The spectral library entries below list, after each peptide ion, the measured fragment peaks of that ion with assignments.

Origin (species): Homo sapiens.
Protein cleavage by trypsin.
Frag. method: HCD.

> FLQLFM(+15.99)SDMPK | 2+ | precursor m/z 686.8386
233.166|100.0 [a2] 120.081|70.5 [imm. F] 871.371|62.1 [y7] 984.455|53.8 [y8] 244.166|48.8 [y2] 389.220|48.6 [b3]
807.373|40.5 [y7-CH4SO] 261.161|37.9 [b2] 547.756|34.1 [y9-H2O(2+)] 920.458|32.4 [y8-CH4SO] 1112.514|29.4 [y9] 724.302|27.5 [y6]
577.267|22.5 [y5] 1095.489|21.1 [y9-NH3] 242.151|20.6 [internal-LQ] 375.207|20.1 [y3] 1048.517|17.5 [y9-CH4SO] 1031.493|16.0
214.156|12.4 [internal-LQ-CO] 660.306|10.6 [y6-CH4SO] 372.192|8.8 [b3-NH3] 436.189|8.4 [y7(2+)] 226.156|7.7 [y2-H2O] 721.289|7.4
502.304|7.4 [b4] 515.756|6.5 147.113|6.3 [y1] 197.129|6.2 497.174|5.7 [internal-FM(+15.99)SD] 519.232|5.4
516.252|5.2 628.216|4.8 1094.509|4.8 [y9-H2O] 720.301|4.7 350.102|4.5 [internal-M(+15.99)SD] 129.103|4.5 [y1-H2O]
225.124|4.3 851.349|4.1 490.236|3.9 [y4] 593.260|3.8
Certainty: 99%